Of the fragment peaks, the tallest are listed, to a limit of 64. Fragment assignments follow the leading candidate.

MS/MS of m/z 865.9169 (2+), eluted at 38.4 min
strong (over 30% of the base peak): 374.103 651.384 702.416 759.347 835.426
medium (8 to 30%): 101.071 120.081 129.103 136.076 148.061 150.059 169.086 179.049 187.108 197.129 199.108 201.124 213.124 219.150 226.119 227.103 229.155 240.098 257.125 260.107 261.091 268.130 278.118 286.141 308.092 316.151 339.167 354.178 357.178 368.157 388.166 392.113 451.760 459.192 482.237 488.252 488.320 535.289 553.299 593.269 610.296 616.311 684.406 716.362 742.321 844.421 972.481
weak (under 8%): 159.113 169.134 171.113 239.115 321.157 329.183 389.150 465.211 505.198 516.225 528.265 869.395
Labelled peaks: 150.06 y1 +M, 278.12 y2 +Q, 759.35 y6, 199.11 b2 +PT, 286.14 b3 +S, 357.18 b4 +A, 553.30 b6 +PV, 716.36 b7 +Y, 844.42 b8 +Q, 972.48 b9 +Q, 260.11 y2-H2O, 261.09 y2-NH3, 388.17 y3-H2O, 389.15 y3-NH3, 516.23 y4-H2O, 742.32 y6-NH3, 268.13 b3-H2O, 339.17 b4-H2O, 535.29 b6-H2O, 171.11 a2, 329.18 a4, 354.18 int(QQP), 482.24 int(QQPQ), 488.25 int(PVYQ), 610.30 int(PQQQQ), 616.31 int(PVYQQ), 101.07 imm(Q), 136.08 imm(Y)
Matches:
1. PTSAPVYQQPQQQQM - confident
PTMs: none; Formula: C74H115N21O25S; Precursor error: +5.7 ppm; Intensity explained: 42%; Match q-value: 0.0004; From protein: LIM and SH3 domain protein 1 (Lasp1, Q61792); Protein's organism: Mus musculus; Precursor neutral mass: 1729.819 Da

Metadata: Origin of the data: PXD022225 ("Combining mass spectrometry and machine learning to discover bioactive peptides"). Origin (species): Mus musculus. Protease: none. Method used for fragmentation: HCD.